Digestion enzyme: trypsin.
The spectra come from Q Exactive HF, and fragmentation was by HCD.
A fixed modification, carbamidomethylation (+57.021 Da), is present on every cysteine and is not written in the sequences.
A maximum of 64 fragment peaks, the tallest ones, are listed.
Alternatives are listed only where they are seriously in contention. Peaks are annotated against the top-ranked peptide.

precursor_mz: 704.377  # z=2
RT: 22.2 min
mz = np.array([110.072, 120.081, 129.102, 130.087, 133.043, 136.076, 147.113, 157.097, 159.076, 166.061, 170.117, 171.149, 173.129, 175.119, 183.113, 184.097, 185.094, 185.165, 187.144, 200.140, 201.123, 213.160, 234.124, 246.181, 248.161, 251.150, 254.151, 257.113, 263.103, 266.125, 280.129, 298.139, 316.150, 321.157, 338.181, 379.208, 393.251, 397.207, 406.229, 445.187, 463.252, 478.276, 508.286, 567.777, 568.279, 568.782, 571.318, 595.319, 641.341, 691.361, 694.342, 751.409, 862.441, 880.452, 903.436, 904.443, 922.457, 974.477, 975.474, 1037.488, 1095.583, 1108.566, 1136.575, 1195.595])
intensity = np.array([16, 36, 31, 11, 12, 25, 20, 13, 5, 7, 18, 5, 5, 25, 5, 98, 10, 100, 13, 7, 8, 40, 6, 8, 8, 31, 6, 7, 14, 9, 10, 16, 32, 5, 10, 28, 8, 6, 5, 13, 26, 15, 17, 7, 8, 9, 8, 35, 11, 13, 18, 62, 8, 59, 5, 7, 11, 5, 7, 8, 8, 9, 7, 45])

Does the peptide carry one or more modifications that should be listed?
Reportable modification: yes; succinylation on K4.

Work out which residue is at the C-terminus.
Arginine (R)

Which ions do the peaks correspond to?
175.119  y1 +R
338.181  y2 +Y
508.286  y4 +GL
595.319  y5 +S
751.409  y7 +GV
880.452  y8 +E
1108.566  y9 +K[Succinyl]
1195.595  y10 +S
213.160  b2 +IV
321.157  y2-NH3
862.441  y8-H2O
185.165  a2
136.076  Y immonium

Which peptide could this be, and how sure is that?
IVSK[Succinyl]EGVSGLYR 99%

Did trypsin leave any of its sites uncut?
None present.

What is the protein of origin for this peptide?
Mitochondrial adenyl nucleotide antiporter SLC25A24 (Slc25a24, Q8BMD8), residues 432 to 443.